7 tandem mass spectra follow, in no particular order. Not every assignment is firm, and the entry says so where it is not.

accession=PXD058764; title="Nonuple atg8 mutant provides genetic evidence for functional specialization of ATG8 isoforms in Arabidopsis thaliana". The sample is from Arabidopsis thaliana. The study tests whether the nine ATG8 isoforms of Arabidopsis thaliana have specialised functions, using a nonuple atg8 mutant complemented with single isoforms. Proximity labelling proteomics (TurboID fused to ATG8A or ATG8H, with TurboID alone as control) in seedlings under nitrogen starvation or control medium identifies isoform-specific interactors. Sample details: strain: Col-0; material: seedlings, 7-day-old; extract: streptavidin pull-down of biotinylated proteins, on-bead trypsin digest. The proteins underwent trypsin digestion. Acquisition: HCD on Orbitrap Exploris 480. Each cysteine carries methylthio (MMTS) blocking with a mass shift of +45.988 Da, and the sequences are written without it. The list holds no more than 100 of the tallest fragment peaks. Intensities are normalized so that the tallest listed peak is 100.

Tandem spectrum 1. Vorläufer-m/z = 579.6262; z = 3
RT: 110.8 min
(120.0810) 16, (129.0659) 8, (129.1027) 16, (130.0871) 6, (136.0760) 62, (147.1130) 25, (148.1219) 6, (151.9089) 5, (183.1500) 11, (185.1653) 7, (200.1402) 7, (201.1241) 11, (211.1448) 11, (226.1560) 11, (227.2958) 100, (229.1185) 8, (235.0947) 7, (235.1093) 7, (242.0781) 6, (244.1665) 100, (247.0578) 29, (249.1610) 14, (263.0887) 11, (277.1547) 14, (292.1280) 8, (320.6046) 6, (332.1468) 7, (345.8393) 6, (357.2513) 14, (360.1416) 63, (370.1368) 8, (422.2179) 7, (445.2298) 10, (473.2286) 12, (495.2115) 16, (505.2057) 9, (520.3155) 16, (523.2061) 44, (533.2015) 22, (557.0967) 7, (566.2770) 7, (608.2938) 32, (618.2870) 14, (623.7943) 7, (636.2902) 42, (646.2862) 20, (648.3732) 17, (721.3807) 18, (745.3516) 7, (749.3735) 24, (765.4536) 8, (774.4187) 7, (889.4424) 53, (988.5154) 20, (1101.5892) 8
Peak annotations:
- y1 +K, 147.1130
- y2 +P, 244.1665
- y3 +L, 357.2513
- y4 +Y, 520.3155
- y6 +GA, 648.3732
- y8 +S(-h2o)G, 774.4187
- y9 +D, 889.4424
- y9++, 445.2298
- y10 +V, 988.5154
- y11 +L, 1101.5892
- b2 +LP, 211.1448
- b3 +C, 360.1416
- b4 +I, 473.2286
- b5 +Y, 636.2902
- b6 +L, 749.3735
- y1-H2O, 129.1027
- y1-NH3, 130.0871
- y2-H2O, 226.1560
- b5-H2O, 618.2870
- a2, 183.1500
- a3, 332.1468
- a5, 608.2938
- a6, 721.3807
- int. GA, 129.0659
- int. CI-CO, 235.0947
- int. AY, 235.1093
- int. DS(-h2o)G, 242.0781
- int. PC, 247.0578
- int. IY-CO, 249.1610
- int. CI, 263.0887
- int. IY, 277.1547
- int. GAY, 292.1280
- int. PCIY, 523.2061
- Y immonium, 136.0760
Possible sequences:
- LPCIYLVDS(-h2o)GGAYLPK - 0.75
- LPCIYLVD(-h2o)SGGAYLPK - 0.15

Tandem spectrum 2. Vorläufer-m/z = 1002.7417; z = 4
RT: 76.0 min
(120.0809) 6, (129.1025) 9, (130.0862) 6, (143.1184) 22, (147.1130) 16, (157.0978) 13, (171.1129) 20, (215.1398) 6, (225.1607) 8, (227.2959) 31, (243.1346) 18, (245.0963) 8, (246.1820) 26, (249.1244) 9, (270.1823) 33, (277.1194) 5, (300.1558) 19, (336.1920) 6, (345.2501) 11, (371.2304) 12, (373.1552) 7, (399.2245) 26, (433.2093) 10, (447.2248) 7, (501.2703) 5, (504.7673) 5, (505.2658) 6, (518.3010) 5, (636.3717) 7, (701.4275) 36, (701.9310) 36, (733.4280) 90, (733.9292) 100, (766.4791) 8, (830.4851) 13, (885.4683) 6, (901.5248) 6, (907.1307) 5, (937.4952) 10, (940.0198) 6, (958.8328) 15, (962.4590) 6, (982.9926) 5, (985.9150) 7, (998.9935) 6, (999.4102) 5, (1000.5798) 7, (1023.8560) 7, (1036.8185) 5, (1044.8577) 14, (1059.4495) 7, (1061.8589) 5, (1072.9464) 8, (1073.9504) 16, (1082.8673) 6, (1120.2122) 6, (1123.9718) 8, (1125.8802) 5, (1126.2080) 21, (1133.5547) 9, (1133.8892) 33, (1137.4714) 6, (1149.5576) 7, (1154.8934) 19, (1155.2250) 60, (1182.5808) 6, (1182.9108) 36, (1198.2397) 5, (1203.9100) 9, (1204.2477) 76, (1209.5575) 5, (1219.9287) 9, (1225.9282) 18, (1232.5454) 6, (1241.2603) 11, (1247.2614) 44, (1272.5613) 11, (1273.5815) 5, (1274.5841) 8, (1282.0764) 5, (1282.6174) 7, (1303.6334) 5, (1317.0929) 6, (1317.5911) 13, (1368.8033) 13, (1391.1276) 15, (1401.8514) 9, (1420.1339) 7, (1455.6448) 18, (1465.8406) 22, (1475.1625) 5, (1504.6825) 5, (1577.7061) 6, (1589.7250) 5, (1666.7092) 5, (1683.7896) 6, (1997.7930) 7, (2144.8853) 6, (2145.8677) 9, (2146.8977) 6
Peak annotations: no assignments
Possible sequences: unidentified

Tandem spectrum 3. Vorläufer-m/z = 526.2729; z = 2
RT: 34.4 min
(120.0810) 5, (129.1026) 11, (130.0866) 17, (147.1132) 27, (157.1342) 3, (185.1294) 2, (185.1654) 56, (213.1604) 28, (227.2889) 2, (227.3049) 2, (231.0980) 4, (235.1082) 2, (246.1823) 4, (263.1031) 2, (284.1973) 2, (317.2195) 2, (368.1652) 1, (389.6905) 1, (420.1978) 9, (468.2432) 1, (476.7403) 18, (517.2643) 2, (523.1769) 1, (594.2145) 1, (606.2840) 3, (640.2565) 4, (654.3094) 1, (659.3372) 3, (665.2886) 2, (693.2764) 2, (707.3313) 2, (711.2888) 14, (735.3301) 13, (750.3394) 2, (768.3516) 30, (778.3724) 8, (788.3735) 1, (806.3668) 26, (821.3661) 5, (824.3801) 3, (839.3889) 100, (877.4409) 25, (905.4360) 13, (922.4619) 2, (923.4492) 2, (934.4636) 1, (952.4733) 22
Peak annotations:
- y1 +K, 147.1132
- y2 +V, 246.1823
- y3 +A, 317.2195
- y6 +GE(na)E, 654.3094
- y8 +GG, 768.3516
- y9 +A, 839.3889
- y9++, 420.1978
- y10 +L, 952.4733
- y10++, 476.7403
- b2 +VL, 213.1604
- b3 +A, 284.1973
- b7, 606.2840
- b8 +E, 735.3301
- b9 +A, 806.3668
- b10 +V, 905.4360
- y1-H2O, 129.1026
- y1-NH3, 130.0866
- y8-H2O, 750.3394
- y10-H2O, 934.4636
- a2, 185.1654
- a8, 707.3313
- a9, 778.3724
- a10, 877.4409
- p-H2O++, 517.2643
- int. LA-CO, 157.1342
- int. LA, 185.1294
Possible sequences:
- VLAGGGEEAVK with a sodium ion in place of a proton (+21.982 Da); the site is not settled - 0.90

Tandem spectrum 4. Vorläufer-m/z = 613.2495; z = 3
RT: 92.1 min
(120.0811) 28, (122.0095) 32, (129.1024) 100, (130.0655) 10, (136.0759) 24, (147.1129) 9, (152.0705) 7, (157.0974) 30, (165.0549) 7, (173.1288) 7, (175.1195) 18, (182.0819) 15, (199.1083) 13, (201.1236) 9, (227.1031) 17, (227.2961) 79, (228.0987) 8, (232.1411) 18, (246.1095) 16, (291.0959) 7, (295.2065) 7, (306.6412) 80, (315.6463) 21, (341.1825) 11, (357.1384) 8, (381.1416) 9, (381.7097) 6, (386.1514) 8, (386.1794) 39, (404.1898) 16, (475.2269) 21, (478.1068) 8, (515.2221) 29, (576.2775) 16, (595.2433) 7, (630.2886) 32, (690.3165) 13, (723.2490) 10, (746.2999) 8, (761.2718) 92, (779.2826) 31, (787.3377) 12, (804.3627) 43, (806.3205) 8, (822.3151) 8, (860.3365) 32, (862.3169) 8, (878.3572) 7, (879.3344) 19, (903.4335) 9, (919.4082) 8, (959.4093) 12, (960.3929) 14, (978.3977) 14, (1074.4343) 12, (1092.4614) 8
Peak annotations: no assignments
Possible sequences: unknown

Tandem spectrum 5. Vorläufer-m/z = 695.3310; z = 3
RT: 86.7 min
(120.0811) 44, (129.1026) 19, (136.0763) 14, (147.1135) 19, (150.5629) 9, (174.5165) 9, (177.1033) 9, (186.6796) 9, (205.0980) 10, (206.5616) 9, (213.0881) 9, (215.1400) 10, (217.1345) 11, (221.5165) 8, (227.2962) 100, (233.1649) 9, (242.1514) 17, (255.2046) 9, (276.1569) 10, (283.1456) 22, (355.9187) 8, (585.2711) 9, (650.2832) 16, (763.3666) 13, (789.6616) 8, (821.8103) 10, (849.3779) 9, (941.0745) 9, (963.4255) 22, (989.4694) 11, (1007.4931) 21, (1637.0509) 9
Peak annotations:
- y1 +K, 147.1135
- y2 +E, 276.1569
- y6, 763.3666
- y8 +PF, 1007.4931
- b5, 650.2832
- b7 +AQ, 849.3779
- b8 +N, 963.4255
- y1-H2O, 129.1026
- a2, 283.1456
- F immonium, 120.0811
- Y immonium, 136.0763
Possible sequences:
- FYMAHAQNLPFIENMEK via the M+1 peak - 0.90
Intensity explained: 42%
Bonds covered: 7 of 16
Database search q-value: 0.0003

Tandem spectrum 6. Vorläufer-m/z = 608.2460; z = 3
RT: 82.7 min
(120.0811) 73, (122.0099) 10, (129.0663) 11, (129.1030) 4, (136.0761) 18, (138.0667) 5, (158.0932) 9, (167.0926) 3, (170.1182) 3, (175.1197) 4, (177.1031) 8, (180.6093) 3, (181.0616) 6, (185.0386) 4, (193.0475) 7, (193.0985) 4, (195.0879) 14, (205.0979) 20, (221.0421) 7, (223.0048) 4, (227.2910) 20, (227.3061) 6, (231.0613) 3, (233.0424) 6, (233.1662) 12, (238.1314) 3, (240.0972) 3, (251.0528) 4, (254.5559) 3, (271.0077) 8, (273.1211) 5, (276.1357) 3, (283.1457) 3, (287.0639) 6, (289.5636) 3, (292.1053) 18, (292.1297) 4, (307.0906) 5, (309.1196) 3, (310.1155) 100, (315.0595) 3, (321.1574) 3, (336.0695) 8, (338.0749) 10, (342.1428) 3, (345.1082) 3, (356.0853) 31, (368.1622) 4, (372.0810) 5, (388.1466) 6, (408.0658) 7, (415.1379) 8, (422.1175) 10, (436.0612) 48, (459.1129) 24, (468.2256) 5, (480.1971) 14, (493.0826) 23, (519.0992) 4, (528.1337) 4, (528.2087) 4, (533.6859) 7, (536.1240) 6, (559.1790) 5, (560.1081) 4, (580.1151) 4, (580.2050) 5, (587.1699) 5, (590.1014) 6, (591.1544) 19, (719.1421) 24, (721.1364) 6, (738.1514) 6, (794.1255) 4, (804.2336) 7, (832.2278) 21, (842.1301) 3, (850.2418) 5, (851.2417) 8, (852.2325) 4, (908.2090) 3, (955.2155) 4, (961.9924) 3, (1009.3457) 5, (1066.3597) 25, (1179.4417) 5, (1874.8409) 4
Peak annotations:
- y4, 480.1971
- y8, 1009.3457
- y9 +G, 1066.3597
- y9++, 533.6859
- y10 +I, 1179.4417
- b2 +FG, 205.0979
- b3 +A, 276.1357
- y1-H2O, 129.1030
- a2, 177.1031
- int. AGY, 292.1297
- int. GYF, 368.1622
- F immonium, 120.0811
- Y immonium, 136.0761
Possible sequences:
- FGAGYFIGCDQHPSCK via the M+1 peak - 0.90
Intensity explained: 22%
Bonds covered: 6 of 15
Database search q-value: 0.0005

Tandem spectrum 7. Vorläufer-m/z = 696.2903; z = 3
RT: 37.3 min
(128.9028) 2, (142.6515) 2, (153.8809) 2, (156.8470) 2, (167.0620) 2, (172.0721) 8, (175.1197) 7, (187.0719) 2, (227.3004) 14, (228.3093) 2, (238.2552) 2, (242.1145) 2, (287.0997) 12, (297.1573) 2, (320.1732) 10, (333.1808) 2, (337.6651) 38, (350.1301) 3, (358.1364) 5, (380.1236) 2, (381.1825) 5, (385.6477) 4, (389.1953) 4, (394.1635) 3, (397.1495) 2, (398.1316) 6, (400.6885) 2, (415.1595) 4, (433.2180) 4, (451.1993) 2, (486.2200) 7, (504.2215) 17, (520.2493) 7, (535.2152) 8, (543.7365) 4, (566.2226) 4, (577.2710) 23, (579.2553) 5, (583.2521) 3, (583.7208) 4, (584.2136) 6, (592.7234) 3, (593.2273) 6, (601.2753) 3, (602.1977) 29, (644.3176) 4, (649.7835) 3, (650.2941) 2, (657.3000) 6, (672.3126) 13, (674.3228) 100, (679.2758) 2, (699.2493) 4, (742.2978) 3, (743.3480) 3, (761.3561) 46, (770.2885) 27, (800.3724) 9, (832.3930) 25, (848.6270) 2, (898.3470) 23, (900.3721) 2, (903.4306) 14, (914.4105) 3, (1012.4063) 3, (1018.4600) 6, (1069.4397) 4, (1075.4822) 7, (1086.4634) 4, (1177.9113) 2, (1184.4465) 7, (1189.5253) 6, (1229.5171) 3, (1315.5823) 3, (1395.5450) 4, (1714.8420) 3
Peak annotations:
- y1 +R, 175.1197
- y4 +GSN, 433.2180
- y5 +S, 520.2493
- y6 +G, 577.2710
- y7 +P, 674.3228
- y7++, 337.6651
- y8 +S, 761.3561
- y8++, 381.1825
- y9 +A, 832.3930
- y10 +A, 903.4306
- y11 +D, 1018.4600
- y12 +G, 1075.4822
- y13 +N, 1189.5253
- y16++ +PAQ, 743.3480
- b2 +RY, 320.1732
- b4 +S(ph)D, 602.1977
- b5 +P, 699.2493
- b5++, 350.1301
- b6 +A, 770.2885
- b6++, 385.6477
- b7 +Q, 898.3470
- b9++ +NG, 535.2152
- b10 +D, 1184.4465
- b10++, 592.7234
- y7-NH3, 657.3000
- y14-H2O++, 650.2941
- b3-H3PO4, 389.1953
- b4-H3PO4, 504.2215
- b5-H3PO4, 601.2753
- b6-H3PO4, 672.3126
- b7-H3PO4, 800.3724
- b7-H3PO4++, 400.6885
- b8-H3PO4, 914.4105
- b9-H3PO4++, 486.2200
- b10-H3PO4, 1086.4634
- b10-H3PO4++, 543.7365
- b10-H2O++, 583.7208
- b10-NH3++, 584.2136
- b11-H3PO4++, 579.2553
- b13-H3PO4, 1315.5823
- b13-H2O, 1395.5450
- a6, 742.2978
- int. NG, 172.0721
- int. DA, 187.0719
- int. SPG, 242.1145
- int. NGD, 287.0997
- int. PAQ, 297.1573
- int. NGDA, 358.1364
- int. QNGD, 415.1595
- int. PAQNGD, 583.2521
Possible sequences:
- RYS(ph)DPAQNGDAASPGSGSNR - 0.99
Mass error: -0.5 ppm
Intensity explained: 87%
Bonds covered: 15 of 19
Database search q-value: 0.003